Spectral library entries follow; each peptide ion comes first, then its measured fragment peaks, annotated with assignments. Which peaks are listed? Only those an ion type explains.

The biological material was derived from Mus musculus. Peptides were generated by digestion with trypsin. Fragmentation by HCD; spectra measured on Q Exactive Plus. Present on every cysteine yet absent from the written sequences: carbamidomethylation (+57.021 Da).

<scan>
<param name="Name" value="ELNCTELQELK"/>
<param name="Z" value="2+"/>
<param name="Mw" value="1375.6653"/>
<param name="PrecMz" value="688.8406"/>
<mz>102.054 129.102 130.086 133.041 147.112 215.138 225.123 242.149 243.133 260.196 275.080 339.165 371.189 371.227 389.238 499.287 517.296 630.381 741.417 759.422 860.470 1020.500 1134.542</mz>
<abundance>0.174 0.326 0.187 0.141 0.374 1.000 0.302 0.100 0.228 0.315 0.190 0.473 0.161 0.220 0.218 0.095 0.284 0.439 0.116 0.439 0.636 0.389 0.358</abundance>
<label>"a(1)" "y(1)-H2O" "y(1)-NH3" "immonium C(cam)" "y(1)" "a(2)" "b(2)-H2O" "int. LQ" "b(2)" "y(2)" "int. NC" "b(3)-H2O" "int. ELQ" "y(3)-H2O" "y(3)" "y(4)-H2O" "y(4)" "y(5)" "y(6)-H2O" "y(6)" "y(7)" "y(8)" "y(9)"</label>
</scan>
Conf.: secure

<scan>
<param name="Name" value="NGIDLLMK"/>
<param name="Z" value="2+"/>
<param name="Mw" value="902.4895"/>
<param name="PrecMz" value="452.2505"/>
<mz>84.081 86.097 87.056 88.040 104.053 129.102 130.086 144.076 147.112 155.045 172.071 201.123 229.118 260.140 278.153 285.156 342.202 391.237 504.323 619.347 789.455</mz>
<abundance>0.192 1.000 0.189 0.126 0.046 0.167 0.104 0.075 0.225 0.052 0.172 0.079 0.099 0.070 0.226 0.052 0.130 0.123 0.081 0.338 0.055</abundance>
<label>"immonium K-NH3" "immonium L/I" "a(1)" "immonium D" "immonium M" "y(1)-H2O" "y(1)-NH3" "a(2)" "y(1)" "b(2)-NH3" "b(2)" "int. ID-CO" "int. ID" "y(2)-H2O" "y(2)" "b(3)" "int. IDL" "y(3)" "y(4)" "y(5)" "y(7)"</label>
</scan>
Conf.: secure

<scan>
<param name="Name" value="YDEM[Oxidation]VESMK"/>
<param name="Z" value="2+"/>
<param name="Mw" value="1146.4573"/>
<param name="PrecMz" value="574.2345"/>
<mz>84.081 129.102 130.086 136.075 147.112 251.102 279.097 365.185 408.140 676.332 805.375 869.367 920.400 984.395</mz>
<abundance>0.165 0.221 0.085 1.000 0.153 0.170 0.162 0.096 0.087 0.083 0.102 0.094 0.102 0.083</abundance>
<label>"immonium K-NH3" "y(1)-H2O" "y(1)-NH3" "immonium Y" "y(1)" "a(2)" "b(2)" "y(3)" "b(3)" "y(6)-CH4SO" "y(7)-CH4SO" "y(7)" "y(8)-CH4SO" "y(8)"</label>
</scan>
Conf.: secure

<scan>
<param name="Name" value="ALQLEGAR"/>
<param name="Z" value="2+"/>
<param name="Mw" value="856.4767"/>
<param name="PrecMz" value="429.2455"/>
<mz>84.045 86.097 101.071 102.055 157.133 175.119 185.128 303.177 328.179 432.219 545.302 656.334 673.361</mz>
<abundance>0.085 1.000 0.138 0.055 0.226 0.135 0.072 0.083 0.115 0.086 0.134 0.043 0.114</abundance>
<label>"immonium E-H2O" "immonium L/I" "immonium Q" "immonium E" "a(2)" "y(1)" "b(2)" "y(3)" "y(6)-H2O++" "y(4)" "y(5)" "y(6)-NH3" "y(6)"</label>
</scan>
Conf.: secure

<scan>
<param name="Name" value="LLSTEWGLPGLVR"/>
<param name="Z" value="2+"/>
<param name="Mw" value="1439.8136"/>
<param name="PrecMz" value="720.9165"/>
<mz>102.055 143.118 159.091 171.113 173.128 175.119 185.164 199.180 201.123 213.159 227.175 524.317 541.345 654.427 711.450 897.528 1026.568 1127.623 1214.649</mz>
<abundance>0.181 0.190 0.247 0.173 0.283 0.400 0.280 0.806 0.318 0.121 0.474 0.141 1.000 0.203 0.951 0.999 0.297 0.191 0.613</abundance>
<label>"immonium E" "int. GL-CO" "immonium W" "int. GL" "int. LS-CO" "y(1)" "int. LV-CO" "a(2)" "int. LS" "int. LV" "b(2)" "y(5)-NH3" "y(5)" "y(6)" "y(7)" "y(8)" "y(9)" "y(10)" "y(11)"</label>
</scan>
Conf.: secure

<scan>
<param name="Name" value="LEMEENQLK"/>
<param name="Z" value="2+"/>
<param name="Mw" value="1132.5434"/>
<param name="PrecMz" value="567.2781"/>
<mz>84.045 84.081 86.097 87.056 101.071 102.055 104.053 129.102 130.086 147.112 215.139 243.108 243.133 631.336 760.378 891.423 1020.464</mz>
<abundance>0.161 0.262 1.000 0.039 0.120 0.193 0.129 0.389 0.135 0.186 0.437 0.065 0.329 0.088 0.164 0.287 0.064</abundance>
<label>"immonium E-H2O" "immonium K-NH3" "immonium L/I" "immonium N" "immonium Q" "immonium E" "immonium M" "y(1)-H2O" "y(1)-NH3" "y(1)" "a(2)" "int. NQ" "b(2)" "y(5)" "y(6)" "y(7)" "y(8)"</label>
</scan>
Conf.: secure